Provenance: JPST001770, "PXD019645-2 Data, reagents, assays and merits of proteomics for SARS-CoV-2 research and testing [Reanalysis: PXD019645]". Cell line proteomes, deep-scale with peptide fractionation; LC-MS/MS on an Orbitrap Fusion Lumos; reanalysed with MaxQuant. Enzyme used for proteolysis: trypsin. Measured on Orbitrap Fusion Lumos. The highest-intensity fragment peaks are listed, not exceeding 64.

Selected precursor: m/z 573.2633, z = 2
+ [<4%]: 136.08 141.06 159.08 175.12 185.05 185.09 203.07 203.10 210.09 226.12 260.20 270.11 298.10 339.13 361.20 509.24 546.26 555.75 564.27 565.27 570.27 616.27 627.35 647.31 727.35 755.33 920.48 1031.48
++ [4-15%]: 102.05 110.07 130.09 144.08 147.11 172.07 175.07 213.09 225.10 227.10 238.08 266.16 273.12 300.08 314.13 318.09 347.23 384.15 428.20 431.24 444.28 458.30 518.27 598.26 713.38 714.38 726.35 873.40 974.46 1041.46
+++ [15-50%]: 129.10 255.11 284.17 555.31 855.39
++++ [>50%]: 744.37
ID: NGTEPESFHK
Estimated confidence: very high
Elemental formula: C49H72N14O18; Theoretical neutral mass: 1144.5149 Da; Precursor error: -2.5 ppm; Matched intensity: 65%; Precursor neutral mass: 1144.512 Da; Order not fixed by the main ion series: none
Fragment matches:
| m/z | ion |
|---|---|
| 102.05 | imm. E |
| 110.07 | imm. H |
| 129.10 | y1-18 |
| 130.09 | y1-17 |
| 141.06 | int(GT-18) |
| 144.08 | a2 |
| 147.11 | y1 |
| 159.08 | int(GT) |
| 172.07 | b2 |
| 227.10 | int(EP) |
| 255.11 | b3-18 |
| 266.16 | y2-18 |
| 273.12 | b3 |
| 284.17 | y2 |
| 314.13 | int(PES) |
| 384.15 | b4-18 |
| 428.20 | y7-18^2 |
| 431.24 | y3 |
| 518.27 | y4 |
| 598.26 | int(PESFH) |
| 647.31 | y5 |
| 726.35 | y6-18 |
| 727.35 | y6-17 |
| 744.37 | y6 |
| 855.39 | y7-18 |
| 873.40 | y7 |
| 974.46 | y8 |
| 1031.48 | y9 |